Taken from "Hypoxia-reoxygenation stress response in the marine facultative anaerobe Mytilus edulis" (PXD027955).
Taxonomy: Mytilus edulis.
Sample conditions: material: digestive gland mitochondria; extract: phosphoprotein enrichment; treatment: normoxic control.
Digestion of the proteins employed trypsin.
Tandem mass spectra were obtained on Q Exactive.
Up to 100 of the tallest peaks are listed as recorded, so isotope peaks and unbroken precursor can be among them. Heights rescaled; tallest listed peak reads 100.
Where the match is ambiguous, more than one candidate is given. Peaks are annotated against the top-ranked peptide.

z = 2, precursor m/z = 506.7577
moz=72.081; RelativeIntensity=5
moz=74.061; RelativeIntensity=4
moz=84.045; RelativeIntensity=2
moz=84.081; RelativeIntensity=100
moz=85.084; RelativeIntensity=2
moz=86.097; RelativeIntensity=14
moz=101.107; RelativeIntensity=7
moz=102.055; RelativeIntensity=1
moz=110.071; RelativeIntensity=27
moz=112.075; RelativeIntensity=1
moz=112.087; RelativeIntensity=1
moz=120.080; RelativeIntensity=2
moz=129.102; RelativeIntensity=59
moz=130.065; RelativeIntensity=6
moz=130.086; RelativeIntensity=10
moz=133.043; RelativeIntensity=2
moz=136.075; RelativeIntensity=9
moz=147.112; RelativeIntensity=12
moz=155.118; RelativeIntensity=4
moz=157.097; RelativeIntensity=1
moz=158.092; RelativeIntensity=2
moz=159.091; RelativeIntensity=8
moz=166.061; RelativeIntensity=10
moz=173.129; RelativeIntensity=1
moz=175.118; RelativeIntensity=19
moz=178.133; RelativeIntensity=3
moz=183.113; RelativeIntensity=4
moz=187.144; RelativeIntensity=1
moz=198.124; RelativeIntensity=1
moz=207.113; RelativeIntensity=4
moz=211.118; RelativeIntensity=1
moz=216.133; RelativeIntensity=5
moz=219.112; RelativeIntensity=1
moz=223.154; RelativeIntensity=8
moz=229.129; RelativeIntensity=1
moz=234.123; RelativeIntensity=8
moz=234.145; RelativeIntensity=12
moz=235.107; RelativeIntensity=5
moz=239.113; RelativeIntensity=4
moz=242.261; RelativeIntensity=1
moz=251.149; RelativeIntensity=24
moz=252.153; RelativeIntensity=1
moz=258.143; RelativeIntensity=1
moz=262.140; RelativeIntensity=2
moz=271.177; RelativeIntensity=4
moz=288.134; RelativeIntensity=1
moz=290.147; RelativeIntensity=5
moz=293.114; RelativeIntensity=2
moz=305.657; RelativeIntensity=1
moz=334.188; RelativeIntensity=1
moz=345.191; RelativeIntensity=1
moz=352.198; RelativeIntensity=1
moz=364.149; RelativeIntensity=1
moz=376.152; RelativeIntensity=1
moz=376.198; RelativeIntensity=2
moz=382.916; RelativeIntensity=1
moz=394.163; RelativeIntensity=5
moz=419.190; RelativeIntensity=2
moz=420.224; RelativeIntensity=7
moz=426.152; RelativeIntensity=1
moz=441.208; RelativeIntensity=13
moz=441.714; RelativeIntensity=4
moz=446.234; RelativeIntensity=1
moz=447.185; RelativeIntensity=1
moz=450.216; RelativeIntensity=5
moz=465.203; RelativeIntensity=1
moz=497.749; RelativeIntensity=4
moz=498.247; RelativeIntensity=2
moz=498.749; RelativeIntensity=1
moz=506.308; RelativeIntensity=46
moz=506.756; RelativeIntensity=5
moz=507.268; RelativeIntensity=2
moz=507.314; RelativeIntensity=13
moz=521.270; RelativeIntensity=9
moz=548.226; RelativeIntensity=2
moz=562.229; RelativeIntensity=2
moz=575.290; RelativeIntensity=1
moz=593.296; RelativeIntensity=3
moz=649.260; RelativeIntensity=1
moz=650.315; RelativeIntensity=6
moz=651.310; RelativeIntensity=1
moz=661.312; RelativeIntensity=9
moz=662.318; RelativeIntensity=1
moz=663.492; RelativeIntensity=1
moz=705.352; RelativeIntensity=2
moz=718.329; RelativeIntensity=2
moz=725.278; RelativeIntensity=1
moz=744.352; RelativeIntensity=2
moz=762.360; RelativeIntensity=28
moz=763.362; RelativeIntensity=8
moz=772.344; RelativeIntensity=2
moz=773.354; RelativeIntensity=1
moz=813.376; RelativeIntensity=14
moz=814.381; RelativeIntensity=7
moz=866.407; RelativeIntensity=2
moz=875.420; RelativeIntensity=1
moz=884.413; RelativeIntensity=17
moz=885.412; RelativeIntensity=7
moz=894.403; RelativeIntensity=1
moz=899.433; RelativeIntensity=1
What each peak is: 74.061 T immonium; 84.045 E-H2O immonium; 84.081 K-NH3 immonium; 85.084 K-NH3 immonium M+1; 101.107 a1; 102.055 E immonium; 129.102 y1-H2O; 130.086 y1-NH3; 136.075 Y immonium; 147.112 y1; 159.091 W immonium; 183.113 b2-NH3; 216.133 y2-H2O; 234.145 y2; 345.191 b3-H2O; 364.149 internal AYE; 376.152 internal YET-H2O; 394.163 internal YET; 420.224 y3; 497.749 precursor-H2O(2+); 498.247 precursor-H2O(2+) M+1; 498.749 precursor-H2O(2+) M+2; 506.756 precursor(2+); 521.270 y4; 575.290 b5-H2O; 593.296 b5; 650.315 y5; 813.376 y6; 814.381 y6 M+1; 866.407 b7; 884.413 y7; 885.412 y7 M+1
Candidate sequences:
- KAYETWSK, confident, 99%
Chemical formula: C47H69N11O14 | Theoretical neutral mass: 1011.5025 Da | Explained intensity: 49% | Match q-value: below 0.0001 | Neutral mass: 1011.501 Da